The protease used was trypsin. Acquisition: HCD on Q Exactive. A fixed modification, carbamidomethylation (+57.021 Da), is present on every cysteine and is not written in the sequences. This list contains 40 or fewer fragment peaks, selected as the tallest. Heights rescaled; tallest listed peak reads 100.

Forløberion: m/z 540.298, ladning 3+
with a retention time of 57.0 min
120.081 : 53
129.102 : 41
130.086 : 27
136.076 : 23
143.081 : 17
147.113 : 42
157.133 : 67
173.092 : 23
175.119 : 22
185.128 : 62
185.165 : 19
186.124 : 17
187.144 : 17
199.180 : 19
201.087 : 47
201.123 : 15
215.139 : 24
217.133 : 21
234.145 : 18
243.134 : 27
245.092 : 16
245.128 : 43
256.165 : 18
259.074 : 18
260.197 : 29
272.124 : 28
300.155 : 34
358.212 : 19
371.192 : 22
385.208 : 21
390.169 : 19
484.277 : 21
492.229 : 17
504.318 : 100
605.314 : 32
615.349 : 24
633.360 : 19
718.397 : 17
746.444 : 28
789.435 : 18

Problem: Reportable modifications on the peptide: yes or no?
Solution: Yes, it is modified: oxidation on M8.

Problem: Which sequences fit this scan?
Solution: LAAEVLEM[Oxidation]IEPFIK
How sure: secure

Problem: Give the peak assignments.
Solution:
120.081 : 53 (F immonium)
129.102 : 41 (y1-H2O)
130.086 : 27 (y1-NH3)
136.076 : 23 (?)
143.081 : 17 (int AA)
147.113 : 42 (y1)
157.133 : 67 (a2)
173.092 : 23 (int AE-CO)
175.119 : 22 (?)
185.128 : 62 (b2)
185.165 : 19 (?)
186.124 : 17 (?)
187.144 : 17 (?)
199.180 : 19 (?)
201.087 : 47 (int AE)
201.123 : 15 (?)
215.139 : 24 (int LE-CO)
217.133 : 21 (int PF-CO)
234.145 : 18 (?)
243.134 : 27 (int LE)
245.092 : 16 (?)
245.128 : 43 (int PF)
256.165 : 18 (b3)
259.074 : 18 (?)
260.197 : 29 (y2)
272.124 : 28 (int AAE)
300.155 : 34 (int AEV)
358.212 : 19 (int PFI)
371.192 : 22 (int AAEV)
385.208 : 21 (b4)
390.169 : 19 (int LEM[Oxidation])
484.277 : 21 (b5)
492.229 : 17 (?)
504.318 : 100 (y4)
605.314 : 32 (?)
615.349 : 24 (y5-H2O)
633.360 : 19 (y5)
718.397 : 17 (?)
746.444 : 28 (y6)
789.435 : 18 (?)

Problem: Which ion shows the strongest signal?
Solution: Ion: y4. m/z: 504.318. Corresponds to the last 4 residues (PFIK), charge 1+.

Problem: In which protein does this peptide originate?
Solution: Methionine aminopeptidase (map, B6EK58), residues 20 to 33.